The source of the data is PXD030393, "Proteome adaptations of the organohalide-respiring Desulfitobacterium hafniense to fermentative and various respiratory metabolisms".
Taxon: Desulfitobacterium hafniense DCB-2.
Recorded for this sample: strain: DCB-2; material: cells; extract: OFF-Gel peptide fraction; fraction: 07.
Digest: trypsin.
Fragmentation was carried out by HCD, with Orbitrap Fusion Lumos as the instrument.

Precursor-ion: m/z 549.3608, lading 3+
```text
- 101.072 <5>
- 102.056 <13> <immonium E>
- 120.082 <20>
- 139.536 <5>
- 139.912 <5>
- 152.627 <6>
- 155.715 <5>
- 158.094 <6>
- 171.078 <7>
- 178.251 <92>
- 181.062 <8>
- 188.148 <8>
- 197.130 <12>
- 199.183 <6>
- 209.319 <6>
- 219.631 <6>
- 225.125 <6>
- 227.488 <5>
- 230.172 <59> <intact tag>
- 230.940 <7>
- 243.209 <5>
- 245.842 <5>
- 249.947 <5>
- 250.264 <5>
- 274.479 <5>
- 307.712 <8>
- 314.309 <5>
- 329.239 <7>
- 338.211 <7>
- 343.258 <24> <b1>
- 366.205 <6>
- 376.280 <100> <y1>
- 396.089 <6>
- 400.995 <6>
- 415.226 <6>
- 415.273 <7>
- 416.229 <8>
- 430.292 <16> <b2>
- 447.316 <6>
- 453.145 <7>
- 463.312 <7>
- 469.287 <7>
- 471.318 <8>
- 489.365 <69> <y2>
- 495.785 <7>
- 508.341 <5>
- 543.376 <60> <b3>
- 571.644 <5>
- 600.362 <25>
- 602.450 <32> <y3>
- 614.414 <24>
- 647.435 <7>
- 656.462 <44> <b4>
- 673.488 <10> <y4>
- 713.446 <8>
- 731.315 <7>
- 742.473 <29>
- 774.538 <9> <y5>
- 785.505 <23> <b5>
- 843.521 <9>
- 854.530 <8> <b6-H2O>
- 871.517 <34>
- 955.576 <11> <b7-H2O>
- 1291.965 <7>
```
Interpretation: [TMT6plex]-LSLLESTALLK[TMT6plex], near certain, 99%
Mods: a TMT 6/10/11-plex tag on the N-terminus and a TMT 6/10/11-plex tag on K11; Formula: C70[13C]8H138N14[15N]2O21; Calculated monoisotopic mass: 1645.0432 Da; Error: +10.6 ppm; Explained intensity: 48%; Protein match: Helicase (Dhaf_1963, B8FR88); Measured neutral mass: 1645.061 Da; Stretches of unproven order: none